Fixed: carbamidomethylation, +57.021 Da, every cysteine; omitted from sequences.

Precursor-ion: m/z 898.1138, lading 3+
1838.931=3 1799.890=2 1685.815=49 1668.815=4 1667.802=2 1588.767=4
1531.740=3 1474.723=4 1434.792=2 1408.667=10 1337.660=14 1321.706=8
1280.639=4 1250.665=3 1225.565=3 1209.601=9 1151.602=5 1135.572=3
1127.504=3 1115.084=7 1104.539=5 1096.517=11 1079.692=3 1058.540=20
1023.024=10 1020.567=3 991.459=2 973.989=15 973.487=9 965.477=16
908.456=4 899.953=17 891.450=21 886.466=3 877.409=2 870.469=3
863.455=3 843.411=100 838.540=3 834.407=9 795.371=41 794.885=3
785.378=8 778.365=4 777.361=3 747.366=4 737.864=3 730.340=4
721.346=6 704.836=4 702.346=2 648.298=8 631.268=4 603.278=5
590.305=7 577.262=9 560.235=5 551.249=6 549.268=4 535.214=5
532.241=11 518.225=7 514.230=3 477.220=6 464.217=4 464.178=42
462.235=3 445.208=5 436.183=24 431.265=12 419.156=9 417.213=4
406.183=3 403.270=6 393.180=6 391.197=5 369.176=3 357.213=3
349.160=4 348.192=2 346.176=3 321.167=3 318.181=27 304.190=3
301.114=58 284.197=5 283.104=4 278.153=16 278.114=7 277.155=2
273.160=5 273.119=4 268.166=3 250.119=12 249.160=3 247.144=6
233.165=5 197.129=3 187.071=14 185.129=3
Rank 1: DANYIAVFIPGGHGALMGLPFSADMK
Confidence: very high, 99%
Mods: none
Calculated monoisotopic mass: 2691.3189 Da
Precursor mass error: +0.2 ppm
Share of listed intensity explained: 77%
Cleavages seen: 22 of 25
Source protein: Protein deglycase HchA (hchA, Q0K1I7)
Residues: 145-170
Neutral mass: 2691.320 Da
Order not fixed by the main ion series: D1-A2, P20-F21, M25-K26
Annotated peaks:
* 185.13 = int. IA
* 187.07 = b2+
* 247.14 = int. VF
* 249.16 = int. YI-CO
* 250.12 = int. NY-CO
* 268.17 = int. IPG
* 273.12 = a3+
* 277.16 = int. YI
* 278.11 = int. NY
* 278.15 = y2+
* 283.10 = b3-H2O+
* 284.20 = int. IAV
* 301.11 = b3+
* 318.18 = int. AVF
* 348.19 = int. YIA
* 349.16 = int. PGGH
* 391.20 = int. NYI
* 393.18 = y3+
* 406.18 = int. PGGHG
* 431.27 = int. IAVF
* 436.18 = a4+
* 462.24 = int. ANYI
* 464.18 = b4+
* 464.22 = y4+
* 477.22 = int. PGGHGA
* 518.23 = int. PFSAD
* 549.27 = a5+
* 551.25 = y5+
* 560.24 = b5-NH3+
* 577.26 = b5+
* 631.27 = b6-NH3+
* 648.30 = b6+
* 730.34 = b7-NH3+
* 737.86 = y14++
* 747.37 = b7+
* 777.36 = y7-H2O+
* 794.89 = y16++
* 795.37 = y7+
* 834.41 = y17-H2O++
* 843.41 = y17++
* 877.41 = b8-NH3+
* 899.95 = y18++
* 908.46 = y8+
* 965.48 = y9+
* 973.49 = y19++
* 973.99 = y19++ M+1
* 1023.02 = y20++
* 1058.54 = y21++
* 1096.52 = y10+
* 1209.60 = y11+
* 1280.64 = y12+
* 1337.66 = y13+
* 1474.72 = y14+
* 1531.74 = y15+
* 1588.77 = y16+
* 1667.80 = y17-H2O+
* 1668.82 = y17-H2O+ M+1
* 1685.82 = y17+

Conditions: The analysed material came from Cupriavidus necator H16. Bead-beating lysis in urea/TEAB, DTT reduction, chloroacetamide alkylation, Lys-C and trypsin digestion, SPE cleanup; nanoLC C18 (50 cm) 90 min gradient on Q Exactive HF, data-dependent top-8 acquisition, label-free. Sample conditions: strain: H16 (DSM 428); genome: GCA_000009285.2; material: whole cells; setting: chemostat steady state; medium: minimal medium, ammonium limitation (fructose carbon source); dilution rate: 0.25 per hour. The digestion used trypsin. The peptide ions were fragmented by HCD; the mass spectrometer was Q Exactive HF.